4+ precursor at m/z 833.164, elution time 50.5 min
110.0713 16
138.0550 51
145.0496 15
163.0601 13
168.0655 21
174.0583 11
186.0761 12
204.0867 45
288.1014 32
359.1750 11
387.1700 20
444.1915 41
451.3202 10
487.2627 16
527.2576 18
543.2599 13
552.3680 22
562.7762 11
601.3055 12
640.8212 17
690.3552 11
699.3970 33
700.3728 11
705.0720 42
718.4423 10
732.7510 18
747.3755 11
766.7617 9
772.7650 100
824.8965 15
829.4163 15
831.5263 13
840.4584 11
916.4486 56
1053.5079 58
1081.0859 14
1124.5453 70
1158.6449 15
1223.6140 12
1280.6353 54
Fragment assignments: immonium H = 110.0713; oxonium HexNAc fragment = 138.0550; oxonium HexNAc-2H2O = 168.0655; oxonium HexNAc-H2O = 186.0761; oxonium HexNAc = 204.0867; y1 = 451.3202; y2 = 552.3680; Y0+++ = 705.0720; b4 = 718.4423; Y1+++ = 772.7650; b5 = 831.5263; Y2+++ = 840.4584; Y1++ = 1158.6449
Putative IDs: {"[TMTpro]-VSQVLHEGGHN[Glycan:HexNAc2Hex5]VTK[TMTpro]": "90%"}
Modified residues: a TMTpro tag on the N-terminus, an N-glycan of composition HexNAc2Hex5 on N11 and a TMTpro tag on K14
Calculated monoisotopic mass: 3328.6165 Da
Bond coverage: 4 of 13
Neutral mass: 3328.627 Da
Order not fixed by the main ion series: V1-V4, H6-V12

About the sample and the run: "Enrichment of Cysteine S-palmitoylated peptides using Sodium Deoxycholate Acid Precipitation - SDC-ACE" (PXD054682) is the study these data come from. The study covers Acyrthosiphon pisum and Mus musculus. Sample details: material: tissue membrane protein fraction (pooled TMT mix of six tissues); tmt channels: kidney, heart, brain, liver, brown adipose tissue, white adipose tissue (2 replicates each), tissue mixture; extract: SDC-ACE enriched de-palmitoylated peptides; method: TMTpro labelling, high pH RP fractionation, Orbitrap Exploris 480, HCD; fraction: high pH fraction 05. Cleaved with trypsin. Fragmentation method: HCD.